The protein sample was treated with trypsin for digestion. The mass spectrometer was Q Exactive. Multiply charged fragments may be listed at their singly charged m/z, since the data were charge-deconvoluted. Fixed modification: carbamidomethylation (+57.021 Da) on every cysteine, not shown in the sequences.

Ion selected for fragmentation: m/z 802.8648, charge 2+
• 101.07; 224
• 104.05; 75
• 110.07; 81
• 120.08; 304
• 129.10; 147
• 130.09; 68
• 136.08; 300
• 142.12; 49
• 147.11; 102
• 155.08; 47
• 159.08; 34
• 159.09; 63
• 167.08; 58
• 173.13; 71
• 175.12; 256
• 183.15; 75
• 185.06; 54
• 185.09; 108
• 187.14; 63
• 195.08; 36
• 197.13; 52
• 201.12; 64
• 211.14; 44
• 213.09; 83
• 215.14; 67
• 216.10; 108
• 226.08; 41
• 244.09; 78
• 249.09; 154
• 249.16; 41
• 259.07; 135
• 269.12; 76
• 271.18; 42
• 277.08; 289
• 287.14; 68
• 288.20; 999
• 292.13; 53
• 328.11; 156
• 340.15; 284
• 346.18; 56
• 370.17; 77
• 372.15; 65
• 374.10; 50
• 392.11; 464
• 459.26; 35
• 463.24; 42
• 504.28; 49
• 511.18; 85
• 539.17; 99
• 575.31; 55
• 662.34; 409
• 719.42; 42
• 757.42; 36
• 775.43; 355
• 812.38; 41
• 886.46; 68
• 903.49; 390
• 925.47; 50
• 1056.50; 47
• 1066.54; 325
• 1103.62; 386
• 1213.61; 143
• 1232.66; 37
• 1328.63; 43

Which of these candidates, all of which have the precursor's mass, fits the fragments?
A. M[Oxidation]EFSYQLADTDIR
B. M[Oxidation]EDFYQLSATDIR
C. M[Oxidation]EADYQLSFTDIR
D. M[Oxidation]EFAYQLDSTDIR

Option: B; peptide: M[Oxidation]EDFYQLSATDIR.

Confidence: 0.99
Annotation: 175.12 = y1 | 288.20 = y2 | 504.28 = y4 | 575.31 = y5 | 662.34 = y6 | 775.43 = y7 | 903.49 = y8 | 1066.54 = y9 | 1213.61 = y10 | 1328.63 = y11 | 277.08 = b2 | 392.11 = b3 | 539.17 = b4 | 271.18 = y2-17 | 757.42 = y7-18 | 886.46 = y8-17 | 213.09 = b2-64 | 259.07 = b2-18 | 328.11 = b3-64 | 374.10 = b3-18 | 249.09 = a2 | 511.18 = a4 | 173.13 = LS-28 internal | 201.12 = LS internal | 292.13 = YQ internal | 101.07 = Imm-Q | 104.05 = Imm-M | 120.08 = Imm-F | 136.08 = Imm-Y